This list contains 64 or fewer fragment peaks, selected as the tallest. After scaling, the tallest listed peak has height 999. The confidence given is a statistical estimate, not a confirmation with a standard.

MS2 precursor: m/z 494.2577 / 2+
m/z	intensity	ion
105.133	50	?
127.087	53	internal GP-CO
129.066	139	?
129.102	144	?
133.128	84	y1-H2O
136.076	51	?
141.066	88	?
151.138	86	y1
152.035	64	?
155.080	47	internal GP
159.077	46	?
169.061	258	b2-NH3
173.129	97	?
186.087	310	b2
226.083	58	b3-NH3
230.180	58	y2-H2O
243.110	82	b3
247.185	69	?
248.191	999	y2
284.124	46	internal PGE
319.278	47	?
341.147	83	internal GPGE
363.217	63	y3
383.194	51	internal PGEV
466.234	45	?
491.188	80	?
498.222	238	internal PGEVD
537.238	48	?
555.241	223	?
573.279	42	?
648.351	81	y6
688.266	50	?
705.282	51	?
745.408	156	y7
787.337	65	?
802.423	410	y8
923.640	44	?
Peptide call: GQGPGEVDPK(+4), almost certain
PTMs: a SILAC label on K10
Chemical formula: C41H62[2H]4N12O16
Share of listed intensity explained: 69%
Backbone bonds with an ion: 6 of 9
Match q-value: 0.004
From protein: NADH dehydrogenase [ubiquinone] 1 beta subcomplex subunit 7 (NDUFB7, P17568)
Protein positions: 125-134
Neutral mass: 986.501 Da
Residues the ladder does not order: G1-Q2, G5-V7

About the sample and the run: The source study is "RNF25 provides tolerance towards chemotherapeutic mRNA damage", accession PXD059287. Material from Homo sapiens was analysed. Recorded for this sample: strain: HAP1; material: cells; dose: 5 µM; time: 4 hours; extract: diGly (ubiquitin remnant) peptide enrichment. enzyme=trypsin. The mass spectrometer used was Q Exactive Plus, with HCD as the fragmentation method.